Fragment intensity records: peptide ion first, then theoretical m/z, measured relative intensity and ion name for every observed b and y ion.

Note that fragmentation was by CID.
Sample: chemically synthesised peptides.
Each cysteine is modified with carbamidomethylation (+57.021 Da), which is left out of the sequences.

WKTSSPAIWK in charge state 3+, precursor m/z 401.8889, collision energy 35
m/z: 147.113 Int.: 1.0 y1
m/z: 158.094 Int.: 1.0 b2++
m/z: 223.642 Int.: 2.0 y3++
m/z: 295.650 Int.: 9.0 b5++
m/z: 307.687 Int.: 100.0 y5++
m/z: 315.182 Int.: 1.0 b2
m/z: 333.192 Int.: 4.0 y2
m/z: 344.177 Int.: 9.0 b6++
m/z: 351.203 Int.: 3.0 y6++
m/z: 379.695 Int.: 6.0 b7++
m/z: 436.237 Int.: 2.0 b8++
m/z: 445.243 Int.: 2.0 y8++
m/z: 446.276 Int.: 18.0 y3
m/z: 509.290 Int.: 3.0 y9++
m/z: 517.313 Int.: 12.0 y4
m/z: 529.277 Int.: 2.0 b9++
m/z: 590.293 Int.: 19.0 b5
m/z: 614.366 Int.: 17.0 y5
m/z: 758.383 Int.: 1.0 b7

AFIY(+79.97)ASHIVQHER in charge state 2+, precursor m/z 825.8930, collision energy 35
m/z: 304.162 Int.: 8.0 y2
m/z: 332.197 Int.: 4.0 b3
m/z: 391.219 Int.: 9.0 y6++
m/z: 441.220 Int.: 22.0 y3
m/z: 459.749 Int.: 3.0 y7++
m/z: 492.223 Int.: 2.0 b8++
m/z: 503.265 Int.: 4.0 y8++
m/z: 538.783 Int.: 3.0 y9++
m/z: 541.757 Int.: 2.0 b9++
m/z: 569.279 Int.: 46.0 y4
m/z: 575.227 Int.: 13.0 b4
m/z: 605.786 Int.: 2.0 b10++
m/z: 646.264 Int.: 14.0 b5
m/z: 660.298 Int.: 31.0 y10++
m/z: 668.347 Int.: 100.0 y5
m/z: 674.316 Int.: 4.0 b11++
m/z: 716.840 Int.: 41.0 y11++
m/z: 733.296 Int.: 7.0 b6
m/z: 738.837 Int.: 6.0 b12++
m/z: 781.432 Int.: 58.0 y6
m/z: 790.375 Int.: 28.0 y12++
m/z: 870.355 Int.: 30.0 b7
m/z: 918.490 Int.: 37.0 y7
m/z: 983.439 Int.: 60.0 b8
m/z: 1005.522 Int.: 58.0 y8
m/z: 1076.560 Int.: 33.0 y9
m/z: 1082.507 Int.: 50.0 b9
m/z: 1210.566 Int.: 23.0 b10
m/z: 1319.589 Int.: 16.0 y10
m/z: 1347.625 Int.: 9.0 b11
m/z: 1432.673 Int.: 4.0 y11
m/z: 1476.667 Int.: 16.0 b12

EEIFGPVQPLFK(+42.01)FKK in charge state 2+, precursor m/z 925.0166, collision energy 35
m/z: 275.208 Int.: 1.0 y2
m/z: 372.177 Int.: 7.0 b3
m/z: 422.276 Int.: 7.0 y3
m/z: 475.297 Int.: 1.0 y7++
m/z: 519.245 Int.: 2.0 b4
m/z: 576.266 Int.: 4.0 b5
m/z: 592.382 Int.: 13.0 y4
m/z: 637.387 Int.: 20.0 y10++
m/z: 665.898 Int.: 42.0 y11++
m/z: 739.450 Int.: 84.0 y5
m/z: 772.388 Int.: 7.0 b7
m/z: 795.974 Int.: 48.0 y13++
m/z: 851.964 Int.: 3.0 b14++
m/z: 852.534 Int.: 4.0 y6
m/z: 860.495 Int.: 11.0 y14++
m/z: 900.446 Int.: 13.0 b8
m/z: 949.587 Int.: 100.0 y7
m/z: 1077.646 Int.: 23.0 y8
m/z: 1110.583 Int.: 3.0 b10
m/z: 1176.714 Int.: 5.0 y9
m/z: 1257.651 Int.: 5.0 b11
m/z: 1273.767 Int.: 67.0 y10
m/z: 1330.788 Int.: 66.0 y11
m/z: 1427.757 Int.: 7.0 b12
m/z: 1477.857 Int.: 20.0 y12
m/z: 1574.825 Int.: 4.0 b13
m/z: 1702.920 Int.: 2.0 b14

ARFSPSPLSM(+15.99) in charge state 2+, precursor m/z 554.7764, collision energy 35
m/z: 166.053 Int.: 8.0 y1
m/z: 228.146 Int.: 3.0 b2
m/z: 253.085 Int.: 40.0 y2
m/z: 366.169 Int.: 2.0 y3
m/z: 372.195 Int.: 1.0 b7++
m/z: 375.214 Int.: 3.0 b3
m/z: 428.737 Int.: 2.0 b8++
m/z: 462.246 Int.: 31.0 b4
m/z: 463.222 Int.: 100.0 y4
m/z: 472.253 Int.: 9.0 b9++
m/z: 646.331 Int.: 90.0 b6
m/z: 647.307 Int.: 51.0 y6
m/z: 734.339 Int.: 3.0 y7
m/z: 856.468 Int.: 69.0 b8
m/z: 881.407 Int.: 5.0 y8
m/z: 943.500 Int.: 37.0 b9

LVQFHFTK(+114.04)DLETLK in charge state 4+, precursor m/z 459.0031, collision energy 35
m/z: 147.113 Int.: 1.0 y1
m/z: 213.160 Int.: 15.0 b2
m/z: 260.197 Int.: 1.0 y2
m/z: 302.189 Int.: 4.0 y5++
m/z: 313.176 Int.: 2.0 b5++
m/z: 341.218 Int.: 2.0 b3
m/z: 361.245 Int.: 7.0 y3
m/z: 372.538 Int.: 3.0 b8+++
m/z: 410.880 Int.: 6.0 b9+++
m/z: 448.575 Int.: 3.0 b10+++
m/z: 449.242 Int.: 4.0 y10+++
m/z: 480.772 Int.: 1.0 y7++
m/z: 490.287 Int.: 10.0 y4
m/z: 491.589 Int.: 5.0 b11+++
m/z: 498.265 Int.: 15.0 y11+++
m/z: 531.295 Int.: 4.0 y8++
m/z: 540.951 Int.: 100.0 y12+++
m/z: 558.303 Int.: 2.0 b8++
m/z: 562.966 Int.: 2.0 b13+++
m/z: 573.974 Int.: 69.0 y13+++
m/z: 603.371 Int.: 10.0 y5
m/z: 604.830 Int.: 7.0 y9++
m/z: 615.817 Int.: 6.0 b9++
m/z: 673.359 Int.: 3.0 y10++
m/z: 718.398 Int.: 4.0 y6
m/z: 746.893 Int.: 6.0 y11++
m/z: 787.404 Int.: 1.0 b12++

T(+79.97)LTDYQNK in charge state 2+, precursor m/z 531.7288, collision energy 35
m/z: 261.156 Int.: 15.0 y2
m/z: 276.642 Int.: 1.0 y4++
m/z: 295.105 Int.: 45.0 b2
m/z: 384.680 Int.: 1.0 y6++
m/z: 389.214 Int.: 20.0 y3
m/z: 396.153 Int.: 27.0 b3
m/z: 441.222 Int.: 4.0 y7++
m/z: 511.180 Int.: 11.0 b4
m/z: 552.278 Int.: 30.0 y4
m/z: 667.305 Int.: 55.0 y5
m/z: 674.243 Int.: 17.0 b5
m/z: 768.352 Int.: 100.0 y6
m/z: 802.302 Int.: 10.0 b6
m/z: 881.436 Int.: 1.0 y7
m/z: 916.345 Int.: 7.0 b7

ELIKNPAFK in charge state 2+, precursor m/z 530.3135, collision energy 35
m/z: 243.134 Int.: 50.0 b2
m/z: 294.181 Int.: 50.0 y2
m/z: 352.708 Int.: 25.0 y6++
m/z: 356.218 Int.: 25.0 b3
m/z: 383.727 Int.: 25.0 b7++
m/z: 409.250 Int.: 87.5 y7++
m/z: 462.271 Int.: 75.0 y4
m/z: 465.792 Int.: 100.0 y8++
m/z: 484.313 Int.: 25.0 b4
m/z: 576.314 Int.: 100.0 y5
m/z: 598.356 Int.: 25.0 b5
m/z: 704.409 Int.: 100.0 y6
m/z: 766.446 Int.: 12.5 b7
m/z: 817.493 Int.: 75.0 y7
m/z: 913.514 Int.: 37.5 b8
m/z: 930.577 Int.: 25.0 y8

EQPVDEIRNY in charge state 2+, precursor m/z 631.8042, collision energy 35
m/z: 258.108 Int.: 13.0 b2
m/z: 296.124 Int.: 6.0 y2
m/z: 452.225 Int.: 29.0 y3
m/z: 454.230 Int.: 2.0 b4
m/z: 484.246 Int.: 2.0 b8++
m/z: 503.254 Int.: 100.0 y8++
m/z: 541.267 Int.: 9.0 b9++
m/z: 565.309 Int.: 14.0 y4
m/z: 694.352 Int.: 11.0 y5
m/z: 698.299 Int.: 2.0 b6
m/z: 809.379 Int.: 28.0 y6
m/z: 811.383 Int.: 3.0 b7
m/z: 908.447 Int.: 2.0 y7
m/z: 967.484 Int.: 3.0 b8
m/z: 1005.500 Int.: 61.0 y8

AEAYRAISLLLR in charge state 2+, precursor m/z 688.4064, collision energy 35
m/z: 201.087 Int.: 1.0 b2
m/z: 272.124 Int.: 2.0 b3
m/z: 401.287 Int.: 1.0 y3
m/z: 471.316 Int.: 2.0 y8++
m/z: 514.371 Int.: 3.0 y4
m/z: 544.809 Int.: 2.0 b10++
m/z: 552.848 Int.: 2.0 y9++
m/z: 588.367 Int.: 100.0 y10++
m/z: 591.289 Int.: 5.0 b5
m/z: 601.403 Int.: 12.0 y5
m/z: 652.888 Int.: 3.0 y11++
m/z: 662.326 Int.: 3.0 b6
m/z: 714.487 Int.: 8.0 y6
m/z: 775.410 Int.: 4.0 b7
m/z: 785.524 Int.: 18.0 y7
m/z: 862.442 Int.: 3.0 b8
m/z: 975.526 Int.: 9.0 b9
m/z: 1088.610 Int.: 14.0 b10
m/z: 1201.694 Int.: 13.0 b11

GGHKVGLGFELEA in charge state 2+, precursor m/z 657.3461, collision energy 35
m/z: 252.109 Int.: 2.0 b3
m/z: 332.182 Int.: 2.0 y3
m/z: 380.204 Int.: 3.0 b4
m/z: 461.224 Int.: 2.0 y4
m/z: 479.272 Int.: 4.0 b5
m/z: 491.759 Int.: 9.0 b10++
m/z: 531.795 Int.: 2.0 y10++
m/z: 536.294 Int.: 2.0 b6
m/z: 548.301 Int.: 26.0 b11++
m/z: 600.325 Int.: 18.0 y11++
m/z: 608.293 Int.: 3.0 y5
m/z: 612.822 Int.: 100.0 b12++
m/z: 628.835 Int.: 4.0 y12++
m/z: 649.378 Int.: 6.0 b7
m/z: 706.399 Int.: 2.0 b8
m/z: 778.398 Int.: 2.0 y7
m/z: 835.420 Int.: 3.0 y8
m/z: 853.468 Int.: 5.0 b9
m/z: 934.488 Int.: 5.0 y9
m/z: 982.510 Int.: 7.0 b10
m/z: 1062.583 Int.: 4.0 y10
m/z: 1095.595 Int.: 5.0 b11

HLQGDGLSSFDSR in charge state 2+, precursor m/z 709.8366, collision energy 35
m/z: 251.150 Int.: 43.0 b2
m/z: 262.151 Int.: 43.0 y2
m/z: 361.185 Int.: 34.0 b7++
m/z: 377.178 Int.: 2.0 y3
m/z: 379.209 Int.: 6.0 b3
m/z: 436.230 Int.: 5.0 b4
m/z: 524.246 Int.: 3.0 y4
m/z: 551.257 Int.: 60.0 b5
m/z: 584.765 Int.: 1.0 y11++
m/z: 608.279 Int.: 5.0 b6
m/z: 611.278 Int.: 8.0 y5
m/z: 641.307 Int.: 13.0 y12++
m/z: 698.310 Int.: 15.0 y6
m/z: 721.363 Int.: 6.0 b7
m/z: 808.395 Int.: 5.0 b8
m/z: 811.394 Int.: 6.0 y7
m/z: 868.416 Int.: 100.0 y8
m/z: 895.427 Int.: 3.0 b9
m/z: 983.443 Int.: 20.0 y9
m/z: 1040.464 Int.: 73.0 y10
m/z: 1042.495 Int.: 3.0 b10
m/z: 1157.522 Int.: 76.0 b11
m/z: 1168.523 Int.: 100.0 y11
m/z: 1244.554 Int.: 1.0 b12
m/z: 1281.607 Int.: 14.0 y12

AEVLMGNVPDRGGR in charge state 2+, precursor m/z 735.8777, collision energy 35
m/z: 232.140 Int.: 1.0 y2
m/z: 289.162 Int.: 26.0 y3
m/z: 300.155 Int.: 11.0 b3
m/z: 378.709 Int.: 2.0 y7++
m/z: 413.239 Int.: 6.0 b4
m/z: 435.731 Int.: 3.0 y8++
m/z: 445.263 Int.: 52.0 y4
m/z: 464.241 Int.: 5.0 y9++
m/z: 529.762 Int.: 5.0 y10++
m/z: 544.280 Int.: 6.0 b5
m/z: 560.290 Int.: 11.0 y5
m/z: 586.304 Int.: 14.0 y11++
m/z: 591.800 Int.: 2.0 b11++
m/z: 601.301 Int.: 4.0 b6
m/z: 620.311 Int.: 2.0 b12++
m/z: 635.838 Int.: 100.0 y12++
m/z: 648.822 Int.: 2.0 b13++
m/z: 657.343 Int.: 13.0 y6
m/z: 700.359 Int.: 11.0 y13++
m/z: 715.344 Int.: 8.0 b7
m/z: 756.411 Int.: 3.0 y7
m/z: 814.413 Int.: 25.0 b8
m/z: 870.454 Int.: 2.0 y8
m/z: 911.466 Int.: 60.0 b9
m/z: 927.476 Int.: 5.0 y9
m/z: 1026.492 Int.: 6.0 b10
m/z: 1058.516 Int.: 5.0 y10
m/z: 1171.600 Int.: 2.0 y11
m/z: 1182.594 Int.: 6.0 b11
m/z: 1296.636 Int.: 8.0 b13

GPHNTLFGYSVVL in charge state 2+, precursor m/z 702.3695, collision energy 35
m/z: 231.170 Int.: 14.7 y2
m/z: 310.661 Int.: 3.2 b6++
m/z: 330.239 Int.: 2.1 y3
m/z: 406.183 Int.: 3.2 b4
m/z: 417.271 Int.: 7.4 y4
m/z: 494.238 Int.: 3.2 b9++
m/z: 507.231 Int.: 4.2 b5
m/z: 537.754 Int.: 8.4 b10++
m/z: 580.334 Int.: 7.4 y5
m/z: 587.288 Int.: 69.5 b11++
m/z: 620.315 Int.: 82.1 b6
m/z: 625.332 Int.: 10.5 y11++
m/z: 636.822 Int.: 79.0 b12++
m/z: 637.356 Int.: 100.0 y6
m/z: 767.383 Int.: 23.2 b7
m/z: 784.424 Int.: 11.6 y7
m/z: 824.405 Int.: 7.4 b8
m/z: 897.508 Int.: 4.2 y8
m/z: 987.468 Int.: 31.6 b9
m/z: 1074.500 Int.: 11.6 b10
m/z: 1112.599 Int.: 1.1 y10
m/z: 1173.569 Int.: 45.3 b11
m/z: 1272.637 Int.: 2.1 b12

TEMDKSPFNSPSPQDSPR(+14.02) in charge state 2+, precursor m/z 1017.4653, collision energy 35
m/z: 362.138 Int.: 1.0 b3
m/z: 373.219 Int.: 27.0 y3
m/z: 477.165 Int.: 9.0 b4
m/z: 488.246 Int.: 2.0 y4
m/z: 605.260 Int.: 11.0 b5
m/z: 671.823 Int.: 3.0 y12++
m/z: 692.292 Int.: 32.0 b6
m/z: 713.358 Int.: 16.0 y6
m/z: 715.339 Int.: 4.0 y13++
m/z: 779.386 Int.: 57.0 y14++
m/z: 789.345 Int.: 2.0 b7
m/z: 800.390 Int.: 4.0 y7
m/z: 836.900 Int.: 7.0 y15++
m/z: 897.442 Int.: 52.0 y8
m/z: 902.420 Int.: 23.0 y16++
m/z: 936.413 Int.: 5.0 b8
m/z: 966.941 Int.: 4.0 y17++
m/z: 984.474 Int.: 38.0 y9
m/z: 1050.456 Int.: 8.0 b9
m/z: 1098.517 Int.: 12.0 y10
m/z: 1137.488 Int.: 12.0 b10
m/z: 1234.541 Int.: 1.0 b11
m/z: 1245.586 Int.: 6.0 y11
m/z: 1321.573 Int.: 5.0 b12
m/z: 1342.639 Int.: 100.0 y12
m/z: 1429.671 Int.: 44.0 y13
m/z: 1661.711 Int.: 36.0 b15
m/z: 1748.743 Int.: 2.0 b16